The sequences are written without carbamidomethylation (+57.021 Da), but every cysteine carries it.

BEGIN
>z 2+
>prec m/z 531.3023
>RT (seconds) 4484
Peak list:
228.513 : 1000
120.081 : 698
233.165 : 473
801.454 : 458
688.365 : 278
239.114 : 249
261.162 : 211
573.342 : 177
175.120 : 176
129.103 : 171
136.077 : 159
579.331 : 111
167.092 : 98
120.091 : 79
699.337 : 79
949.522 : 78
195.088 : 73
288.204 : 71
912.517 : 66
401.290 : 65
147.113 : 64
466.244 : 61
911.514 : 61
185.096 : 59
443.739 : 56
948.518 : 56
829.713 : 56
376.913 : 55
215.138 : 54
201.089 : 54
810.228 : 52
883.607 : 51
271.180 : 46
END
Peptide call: LFLDGDILR
Conf.: 99%
Alternative assignments: none in contention
Calculated mass: 1060.5917 Da; Precursor neutral mass: 1060.590 Da; Stretches of unproven order: G5-D6
Peak identities: 120.081 (F immonium); 175.120 (y1); 233.165 (a2); 261.162 (b2); 271.180 (y2-NH3); 288.204 (y2); 401.290 (y3); 466.244 (y8-NH3++); 573.342 (y5); 688.365 (y6); 801.454 (y7); 948.518 (y8)

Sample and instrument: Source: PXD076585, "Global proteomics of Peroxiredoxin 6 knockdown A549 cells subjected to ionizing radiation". Sample organism: Homo sapiens. Sample conditions: strain: A549; material: cells. Enzyme: trypsin. Instrument = Orbitrap Exploris 480; fragmentation = HCD.